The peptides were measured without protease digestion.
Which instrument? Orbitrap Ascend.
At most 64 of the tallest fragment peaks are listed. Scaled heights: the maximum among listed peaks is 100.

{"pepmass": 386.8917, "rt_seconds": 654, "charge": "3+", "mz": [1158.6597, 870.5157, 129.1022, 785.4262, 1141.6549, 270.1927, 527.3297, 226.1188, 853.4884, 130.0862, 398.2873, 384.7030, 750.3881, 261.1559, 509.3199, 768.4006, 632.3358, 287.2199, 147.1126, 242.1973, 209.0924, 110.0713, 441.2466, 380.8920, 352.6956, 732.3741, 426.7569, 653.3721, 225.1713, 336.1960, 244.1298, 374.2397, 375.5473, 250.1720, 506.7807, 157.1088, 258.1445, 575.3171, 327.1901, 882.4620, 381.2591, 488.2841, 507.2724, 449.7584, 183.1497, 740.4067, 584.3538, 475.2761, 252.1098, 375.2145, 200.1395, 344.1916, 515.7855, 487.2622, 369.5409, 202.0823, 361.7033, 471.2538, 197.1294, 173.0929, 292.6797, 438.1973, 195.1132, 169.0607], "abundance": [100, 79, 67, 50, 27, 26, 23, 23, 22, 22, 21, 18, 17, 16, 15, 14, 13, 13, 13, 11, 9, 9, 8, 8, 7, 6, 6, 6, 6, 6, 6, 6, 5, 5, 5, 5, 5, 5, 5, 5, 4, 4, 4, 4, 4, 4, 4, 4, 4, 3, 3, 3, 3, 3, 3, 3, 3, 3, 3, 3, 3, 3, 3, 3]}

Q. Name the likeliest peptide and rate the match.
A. RLKEGSNINK
P(correct): 99%

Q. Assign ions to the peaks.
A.
y1-H2O 129.1022
y1-NH3 130.0862
y1 147.1126
internal SN 202.0823
a2 242.1973
y2-NH3 244.1298
internal KE 258.1445
y2 261.1559
b2 270.1927
b5++ 292.6797
b6-H2O++ 327.1901
b6++ 336.1960
y3 374.2397
precursor-H2O+++ 380.8920
b3-NH3 381.2591
b7-NH3++ 384.7030
b3 398.2873
b8-NH3++ 441.2466
b8++ 449.7584
y4-NH3 471.2538
y4 488.2841
b9++ 506.7807
b4-H2O 509.3199
b4 527.3297
y5 575.3171
b5 584.3538
y6 632.3358
b6-H2O 653.3721
b7-NH3 768.4006
b7 785.4262
precursor 1158.6597

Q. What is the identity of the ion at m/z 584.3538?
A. That's b5 at m/z 584.3538, in other words the first 5 residues (RLKEG), charge 1+.

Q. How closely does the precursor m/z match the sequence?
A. Calculation gives m/z 386.8912, hence an error of +1.4 ppm.

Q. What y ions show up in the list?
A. y1, y2, y3, y4, y5 and y6.

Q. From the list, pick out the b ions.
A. b2, b3, b4, b5, b6, b7, b8 and b9.